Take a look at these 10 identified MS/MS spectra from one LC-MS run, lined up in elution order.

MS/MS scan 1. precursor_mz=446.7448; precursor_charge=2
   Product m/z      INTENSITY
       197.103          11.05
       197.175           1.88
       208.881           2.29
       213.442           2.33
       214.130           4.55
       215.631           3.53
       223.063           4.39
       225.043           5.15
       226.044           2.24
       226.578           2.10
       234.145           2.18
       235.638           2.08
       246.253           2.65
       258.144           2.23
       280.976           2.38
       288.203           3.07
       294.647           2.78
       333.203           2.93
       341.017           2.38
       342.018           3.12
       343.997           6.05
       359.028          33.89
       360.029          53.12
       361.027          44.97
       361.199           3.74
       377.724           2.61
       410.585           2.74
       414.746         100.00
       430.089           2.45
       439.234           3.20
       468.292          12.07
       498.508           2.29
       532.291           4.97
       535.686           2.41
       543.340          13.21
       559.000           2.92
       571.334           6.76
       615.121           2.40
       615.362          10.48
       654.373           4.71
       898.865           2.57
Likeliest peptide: GRFPIM[Oxidation]R, probability 0.90
Modifications: oxidation on M6 | Theoretical neutral mass: 891.4749 Da
Peak assignments:
- 197.10: b2-NH3
- 214.13: b2
- 333.20: a3
- 361.20: b3
- 414.75: parent-CH4SO²⁺
- 468.29: y4-CH4SO
- 532.29: y4
- 543.34: a5
- 571.33: b5
- 615.36: y5-CH4SO
- 654.37: b6-CH4SO

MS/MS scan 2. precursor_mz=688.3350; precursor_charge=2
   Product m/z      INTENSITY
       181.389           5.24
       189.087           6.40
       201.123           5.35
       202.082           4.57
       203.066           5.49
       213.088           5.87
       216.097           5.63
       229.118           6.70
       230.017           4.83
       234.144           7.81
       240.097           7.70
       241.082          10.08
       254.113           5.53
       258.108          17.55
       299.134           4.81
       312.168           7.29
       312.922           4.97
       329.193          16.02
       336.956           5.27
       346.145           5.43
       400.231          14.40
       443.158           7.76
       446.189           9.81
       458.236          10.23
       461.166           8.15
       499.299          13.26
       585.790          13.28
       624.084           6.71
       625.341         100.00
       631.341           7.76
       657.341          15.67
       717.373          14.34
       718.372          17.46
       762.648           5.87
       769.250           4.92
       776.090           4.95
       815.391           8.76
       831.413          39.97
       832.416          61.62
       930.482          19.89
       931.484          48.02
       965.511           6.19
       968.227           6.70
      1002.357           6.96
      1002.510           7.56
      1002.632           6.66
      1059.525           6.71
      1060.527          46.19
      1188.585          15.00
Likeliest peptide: TSQEVNSMVAGPR, probability 0.99
Modifications: none | Theoretical neutral mass: 1374.6562 Da
Peak assignments:
- 189.09: b2
- 299.13: b3-H2O
- 312.17: y3-NH3
- 329.19: y3
- 400.23: y4
- 446.19: b4
- 499.30: y5
- 717.37: y7
- 831.41: y8
- 930.48: y9
- 1059.53: y10

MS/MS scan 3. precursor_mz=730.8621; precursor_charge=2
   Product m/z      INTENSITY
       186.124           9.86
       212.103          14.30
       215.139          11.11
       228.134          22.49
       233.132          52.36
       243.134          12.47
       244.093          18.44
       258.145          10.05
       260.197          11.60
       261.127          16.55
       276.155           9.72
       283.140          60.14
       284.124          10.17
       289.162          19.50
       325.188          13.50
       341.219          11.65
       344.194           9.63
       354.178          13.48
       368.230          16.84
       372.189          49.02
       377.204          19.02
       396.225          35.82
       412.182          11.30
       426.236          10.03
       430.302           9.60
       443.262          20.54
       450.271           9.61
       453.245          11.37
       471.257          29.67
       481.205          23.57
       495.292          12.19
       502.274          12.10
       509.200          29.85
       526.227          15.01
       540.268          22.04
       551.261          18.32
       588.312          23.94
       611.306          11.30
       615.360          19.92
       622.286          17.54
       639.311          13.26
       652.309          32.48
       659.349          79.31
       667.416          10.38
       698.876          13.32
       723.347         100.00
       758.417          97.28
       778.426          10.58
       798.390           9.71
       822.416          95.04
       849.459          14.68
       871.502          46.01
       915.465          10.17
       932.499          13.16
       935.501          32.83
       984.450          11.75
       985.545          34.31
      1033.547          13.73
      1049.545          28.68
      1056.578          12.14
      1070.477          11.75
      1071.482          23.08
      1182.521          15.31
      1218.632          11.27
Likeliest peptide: AGDPANLVATSAM[Oxidation]AR, probability 0.99
Modifications: oxidation on M13 | Theoretical neutral mass: 1459.7089 Da
Peak assignments:
- 244.09: b3
- 283.14: int. PAN
- 284.12: int. DPA
- 396.23: int. PANL
- 412.18: b5
- 495.29: int. PANLV
- 509.20: b6-NH3
- 526.23: b6
- 551.26: y5
- 588.31: y6-CH4SO
- 622.29: b7-NH3
- 639.31: b7
- 652.31: y6
- 659.35: y7-CH4SO
- 723.35: y7
- 758.42: y8-CH4SO
- 822.42: y8
- 871.50: y9-CH4SO
- 935.50: y9
- 985.55: y10-CH4SO
- 1049.55: y10
- 1056.58: y11-CH4SO
Apparently also in the isolation window: M[Oxidation]LQSGEWAYTEK, charge 2, m/z 729.83; its peaks: b2 261.13, y2 276.16, y3 377.20, y4 540.27, y5 611.31, y9 1070.48

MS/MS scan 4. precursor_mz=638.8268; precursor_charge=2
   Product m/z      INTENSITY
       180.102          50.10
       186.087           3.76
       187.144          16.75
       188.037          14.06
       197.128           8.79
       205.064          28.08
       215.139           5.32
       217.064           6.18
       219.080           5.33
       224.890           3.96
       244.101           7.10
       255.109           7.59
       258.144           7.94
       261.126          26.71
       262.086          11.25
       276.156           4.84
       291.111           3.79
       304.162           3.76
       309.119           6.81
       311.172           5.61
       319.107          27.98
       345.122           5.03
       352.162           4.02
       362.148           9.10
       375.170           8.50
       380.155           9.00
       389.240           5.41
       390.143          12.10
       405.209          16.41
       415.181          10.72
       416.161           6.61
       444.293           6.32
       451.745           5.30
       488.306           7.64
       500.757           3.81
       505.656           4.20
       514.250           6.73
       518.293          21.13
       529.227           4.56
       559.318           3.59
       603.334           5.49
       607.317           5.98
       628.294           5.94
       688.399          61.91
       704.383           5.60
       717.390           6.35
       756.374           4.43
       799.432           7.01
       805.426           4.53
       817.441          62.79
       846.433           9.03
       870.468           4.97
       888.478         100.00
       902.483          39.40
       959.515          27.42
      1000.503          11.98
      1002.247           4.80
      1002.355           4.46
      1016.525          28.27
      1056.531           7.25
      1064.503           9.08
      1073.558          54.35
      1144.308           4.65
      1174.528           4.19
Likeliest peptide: LM[Oxidation]NPTTDVLEK, probability 0.99
Modifications: oxidation on M2 | Theoretical neutral mass: 1275.6381 Da
Peak assignments:
- 197.13: b2-CH4SO
- 258.14: y2-H2O
- 261.13: b2
- 276.16: y2
- 311.17: b3-CH4SO
- 375.17: b3
- 389.24: y3
- 451.75: y8²⁺
- 488.31: y4
- 603.33: y5
- 704.38: y6
- 805.43: y7
- 902.48: y8
- 1016.53: y9
Apparently also in the isolation window: GM[Oxidation]NAAEGILTER, charge 2, m/z 639.31; its peaks: b2 205.06, y2 304.16, b3 319.11, b4 390.14, y3 405.21, y4 518.29, y6 688.40, y7 817.44, y8 888.48, y9 959.52, y10 1073.56

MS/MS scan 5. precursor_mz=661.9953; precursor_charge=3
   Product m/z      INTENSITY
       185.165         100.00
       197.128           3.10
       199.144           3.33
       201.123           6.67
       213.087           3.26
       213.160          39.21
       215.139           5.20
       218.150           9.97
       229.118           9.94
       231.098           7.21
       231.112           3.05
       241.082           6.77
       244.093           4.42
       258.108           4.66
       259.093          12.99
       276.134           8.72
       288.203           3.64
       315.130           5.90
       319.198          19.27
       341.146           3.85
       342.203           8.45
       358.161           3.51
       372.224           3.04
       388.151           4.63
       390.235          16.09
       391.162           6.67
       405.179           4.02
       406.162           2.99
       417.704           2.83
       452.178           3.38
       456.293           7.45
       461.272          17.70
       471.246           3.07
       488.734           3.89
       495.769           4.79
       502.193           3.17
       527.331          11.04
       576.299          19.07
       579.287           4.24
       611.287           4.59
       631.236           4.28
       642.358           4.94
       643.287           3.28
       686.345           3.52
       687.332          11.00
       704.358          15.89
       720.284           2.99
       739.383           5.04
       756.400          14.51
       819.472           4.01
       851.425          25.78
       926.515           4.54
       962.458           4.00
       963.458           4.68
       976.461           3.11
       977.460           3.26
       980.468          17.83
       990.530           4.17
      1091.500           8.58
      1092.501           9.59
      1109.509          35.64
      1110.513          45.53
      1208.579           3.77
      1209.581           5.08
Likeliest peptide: QGHVIGFM[Oxidation]GDGINDAPALR, probability 0.90
Modifications: oxidation on M8 | Theoretical neutral mass: 1982.9632 Da
Peak assignments:
- 288.20: y2
- 456.29: y4
- 527.33: y5
- 642.36: y6
- 739.38: b7
- 756.40: y7
- 926.52: y9

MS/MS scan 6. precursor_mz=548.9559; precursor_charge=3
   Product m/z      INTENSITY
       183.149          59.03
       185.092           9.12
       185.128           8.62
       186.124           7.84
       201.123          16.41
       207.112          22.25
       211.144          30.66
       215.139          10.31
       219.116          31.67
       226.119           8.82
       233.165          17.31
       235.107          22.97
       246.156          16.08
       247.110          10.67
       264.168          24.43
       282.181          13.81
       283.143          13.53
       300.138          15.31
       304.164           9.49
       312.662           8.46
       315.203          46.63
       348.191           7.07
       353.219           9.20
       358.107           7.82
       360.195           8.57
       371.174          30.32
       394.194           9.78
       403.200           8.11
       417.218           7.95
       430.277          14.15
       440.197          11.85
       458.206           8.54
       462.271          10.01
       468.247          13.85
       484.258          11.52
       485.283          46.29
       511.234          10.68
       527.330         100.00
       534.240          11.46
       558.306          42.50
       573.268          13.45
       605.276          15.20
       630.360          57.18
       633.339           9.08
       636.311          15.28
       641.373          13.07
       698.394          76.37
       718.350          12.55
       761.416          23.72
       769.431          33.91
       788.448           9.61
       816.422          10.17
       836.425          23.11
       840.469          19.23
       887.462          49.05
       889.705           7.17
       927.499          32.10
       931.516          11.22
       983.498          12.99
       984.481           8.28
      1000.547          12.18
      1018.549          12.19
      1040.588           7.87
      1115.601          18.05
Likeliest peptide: FSPAMAISAAGNPALAR, probability 0.99
Modifications: none | Theoretical neutral mass: 1643.8454 Da
Peak assignments:
- 207.11: a2
- 235.11: b2
- 246.16: y2
- 264.17: y5²⁺
- 282.18: int. PAL
- 300.14: int. PAM
- 304.16: a3
- 353.22: int. PALA
- 371.17: int. PAMA
- 403.20: b4
- 430.28: y4
- 484.26: int. PAMAI
- 527.33: y5
- 534.24: b5
- 605.28: b6
- 641.37: y6
- 698.39: y7
- 769.43: y8
- 840.47: y9
- 927.50: y10
- 1040.59: y11
Apparently also in the isolation window: M[Oxidation]VIGIPSGITEVEKR, charge 3, m/z 548.97; its peaks: b2 247.11, b3 360.20, b4 417.22, y6 761.42, y8 931.52, y9 1018.55, y10 1115.60

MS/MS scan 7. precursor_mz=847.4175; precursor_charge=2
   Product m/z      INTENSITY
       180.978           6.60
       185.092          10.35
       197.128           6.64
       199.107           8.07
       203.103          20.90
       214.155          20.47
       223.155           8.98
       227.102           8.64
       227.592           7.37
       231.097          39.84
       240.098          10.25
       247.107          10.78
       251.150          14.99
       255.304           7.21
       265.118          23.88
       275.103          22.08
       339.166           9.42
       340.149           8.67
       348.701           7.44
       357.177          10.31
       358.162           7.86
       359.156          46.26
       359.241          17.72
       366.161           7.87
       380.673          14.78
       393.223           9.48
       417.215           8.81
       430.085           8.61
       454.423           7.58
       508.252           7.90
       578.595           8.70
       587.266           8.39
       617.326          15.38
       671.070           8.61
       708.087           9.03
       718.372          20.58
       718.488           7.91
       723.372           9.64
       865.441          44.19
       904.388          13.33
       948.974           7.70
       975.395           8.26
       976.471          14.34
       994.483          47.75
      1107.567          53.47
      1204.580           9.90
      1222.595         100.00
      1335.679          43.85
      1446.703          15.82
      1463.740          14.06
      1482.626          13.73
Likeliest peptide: TEQIDLEFTEEAIR, probability 0.99
Modifications: none | Theoretical neutral mass: 1692.8206 Da
Peak assignments:
- 203.10: a2
- 231.10: b2
- 340.15: int. DLE-H2O
- 357.18: int. QID
- 358.16: int. DLE
- 359.16: b3
- 359.24: y3
- 587.27: b5
- 617.33: y5
- 718.37: y6
- 723.37: y12-H2O²⁺
- 865.44: y7
- 976.47: b8
- 994.48: y8
- 1107.57: y9
- 1204.58: y10-H2O
- 1222.60: y10
- 1335.68: y11
- 1446.70: y12-NH3
- 1463.74: y12

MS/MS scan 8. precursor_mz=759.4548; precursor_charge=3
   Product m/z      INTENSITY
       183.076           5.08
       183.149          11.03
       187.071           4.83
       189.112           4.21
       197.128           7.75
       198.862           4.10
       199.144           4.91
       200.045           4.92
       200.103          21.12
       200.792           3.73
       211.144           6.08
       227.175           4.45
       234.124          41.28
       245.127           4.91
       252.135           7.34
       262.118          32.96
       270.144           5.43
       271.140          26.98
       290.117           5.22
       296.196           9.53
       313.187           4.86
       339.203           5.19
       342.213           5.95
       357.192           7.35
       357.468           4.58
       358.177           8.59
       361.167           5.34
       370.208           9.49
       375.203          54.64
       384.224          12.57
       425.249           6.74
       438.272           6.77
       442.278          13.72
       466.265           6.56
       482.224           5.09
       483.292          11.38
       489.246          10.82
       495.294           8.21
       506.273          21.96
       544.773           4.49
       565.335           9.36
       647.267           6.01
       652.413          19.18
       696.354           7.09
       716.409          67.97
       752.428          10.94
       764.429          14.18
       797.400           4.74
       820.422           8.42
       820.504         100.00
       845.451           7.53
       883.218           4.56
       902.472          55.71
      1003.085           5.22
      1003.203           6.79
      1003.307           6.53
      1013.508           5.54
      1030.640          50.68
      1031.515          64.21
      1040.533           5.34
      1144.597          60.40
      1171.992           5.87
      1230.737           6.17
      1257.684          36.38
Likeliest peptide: AQAVLPTAPVVAQPIPAPLPAVR, probability 0.90
Modifications: none | Theoretical neutral mass: 2275.3416 Da
Peak assignments:
- 183.08: b2-NH3
- 200.10: b2
- 252.14: int. PTA-H2O
- 270.14: int. PTA
- 271.14: b3
- 296.20: int. PVV
- 339.20: int. QPI
- 342.21: a4
- 370.21: b4
- 425.25: y4-NH3
- 442.28: y4
- 466.27: b5-NH3
- 483.29: b5
- 495.29: int. PVVAQ
- 565.34: int. PTAPVV
- 652.41: y6
- 752.43: b8
- 820.50: y8
- 1030.64: y10

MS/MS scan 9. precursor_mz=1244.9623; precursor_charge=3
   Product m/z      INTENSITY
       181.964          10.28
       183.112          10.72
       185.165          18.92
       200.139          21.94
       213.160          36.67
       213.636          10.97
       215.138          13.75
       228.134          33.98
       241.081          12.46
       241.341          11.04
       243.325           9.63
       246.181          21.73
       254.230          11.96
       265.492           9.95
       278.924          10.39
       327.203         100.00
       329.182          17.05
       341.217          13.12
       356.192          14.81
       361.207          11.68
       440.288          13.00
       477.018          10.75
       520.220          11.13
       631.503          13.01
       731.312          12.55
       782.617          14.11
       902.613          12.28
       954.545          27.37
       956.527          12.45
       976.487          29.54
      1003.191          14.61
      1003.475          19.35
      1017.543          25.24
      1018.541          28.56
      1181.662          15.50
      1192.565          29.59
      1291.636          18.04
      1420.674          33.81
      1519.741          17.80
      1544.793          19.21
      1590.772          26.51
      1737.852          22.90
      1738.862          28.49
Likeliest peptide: VLNIQGAETGEVVTLNDEIFAVEVSEHAMYLDVK, probability 0.90
Modifications: none | Theoretical neutral mass: 3731.8604 Da
Peak assignments:
- 185.17: a2
- 200.14: int. LN-CO
- 213.16: b2
- 215.14: int. TL
- 228.13: int. LN
- 246.18: y2
- 327.20: b3
- 329.18: int. TLN
- 341.22: int. LNI
- 356.19: int. NIQ
- 361.21: y3
- 440.29: b4
- 976.49: y8
- 1192.57: y10
- 1291.64: y11
- 1420.67: y12
- 1519.74: y13
- 1590.77: y14
- 1737.85: y15
- 1738.86: y15+i

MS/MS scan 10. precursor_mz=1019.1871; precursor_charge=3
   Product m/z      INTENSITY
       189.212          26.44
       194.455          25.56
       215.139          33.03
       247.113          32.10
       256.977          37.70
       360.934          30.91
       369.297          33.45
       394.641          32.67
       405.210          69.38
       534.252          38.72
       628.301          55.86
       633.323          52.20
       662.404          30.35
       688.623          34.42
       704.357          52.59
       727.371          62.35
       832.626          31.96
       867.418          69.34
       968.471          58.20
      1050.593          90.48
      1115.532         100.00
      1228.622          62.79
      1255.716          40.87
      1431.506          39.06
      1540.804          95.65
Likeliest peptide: ELNDRVPLIGFSGAAWTLFTYAVEGGGSK, probability 0.90
Modifications: none | Theoretical neutral mass: 3054.5451 Da
Peak assignments:
- 215.14: a2
- 405.21: y5
- 534.25: y6
- 628.30: b5
- 633.32: y7
- 704.36: y8
- 727.37: b6
- 867.42: y9
- 968.47: y10
- 1050.59: b9
- 1115.53: y11
- 1228.62: y12
- 1540.80: b15

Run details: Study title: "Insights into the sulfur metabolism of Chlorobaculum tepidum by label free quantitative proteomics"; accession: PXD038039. Source organism: Chlorobaculum tepidum TLS. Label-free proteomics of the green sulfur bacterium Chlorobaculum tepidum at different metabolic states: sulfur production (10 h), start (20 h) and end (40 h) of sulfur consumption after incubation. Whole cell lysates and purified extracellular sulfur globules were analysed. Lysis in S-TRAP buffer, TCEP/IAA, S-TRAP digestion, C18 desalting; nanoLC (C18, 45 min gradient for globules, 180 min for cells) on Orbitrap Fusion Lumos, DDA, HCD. Sample details: material: whole cell lysate; time: 40 hours post incubation. Peptides were produced with trypsin as the protease. Tandem mass spectra were obtained by HCD.